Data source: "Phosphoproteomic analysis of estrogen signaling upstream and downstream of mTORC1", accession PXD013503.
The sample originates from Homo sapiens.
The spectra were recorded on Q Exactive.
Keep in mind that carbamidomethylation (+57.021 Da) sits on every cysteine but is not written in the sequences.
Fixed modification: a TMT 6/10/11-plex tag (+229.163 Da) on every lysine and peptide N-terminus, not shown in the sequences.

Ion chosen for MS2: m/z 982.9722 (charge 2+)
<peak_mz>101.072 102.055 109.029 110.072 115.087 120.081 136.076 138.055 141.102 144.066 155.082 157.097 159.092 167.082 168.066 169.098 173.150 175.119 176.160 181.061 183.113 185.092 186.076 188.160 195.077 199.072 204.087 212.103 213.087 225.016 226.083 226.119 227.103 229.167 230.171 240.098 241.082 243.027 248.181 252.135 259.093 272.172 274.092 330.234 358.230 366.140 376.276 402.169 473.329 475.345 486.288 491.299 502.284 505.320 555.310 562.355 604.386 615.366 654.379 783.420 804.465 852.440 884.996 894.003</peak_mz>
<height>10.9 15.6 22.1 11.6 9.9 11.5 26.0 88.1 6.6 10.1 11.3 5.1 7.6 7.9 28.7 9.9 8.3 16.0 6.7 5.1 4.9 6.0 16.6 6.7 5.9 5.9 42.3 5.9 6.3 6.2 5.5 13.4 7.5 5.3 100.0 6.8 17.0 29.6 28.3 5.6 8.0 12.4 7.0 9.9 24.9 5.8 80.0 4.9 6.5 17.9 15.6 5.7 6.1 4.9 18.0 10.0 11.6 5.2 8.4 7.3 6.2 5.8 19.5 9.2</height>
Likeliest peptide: QQS(ph)VES(ph)LAEEVK
Probability: 99%
Alternative assignments: n/a
Modified residues: phosphorylation on S3 and phosphorylation on S6; Formula: C72[13C]8H137N17[15N]2O33P2; Calculated monoisotopic mass: 1963.9311 Da; Precursor error: -0.6 ppm; Stretches of unproven order: S3-L7, A8-E9
Ion assignments: imm. Q at 101.072, imm. E at 102.055, cleaved tag at 230.171, a1 at 330.234, b1 at 358.230, y1 at 376.276, y2 at 475.345, b2 at 486.288, b3-H3PO4 at 555.310, y3 at 604.386, b4-H3PO4 at 654.379, b5-H3PO4 at 783.420, y5 at 804.465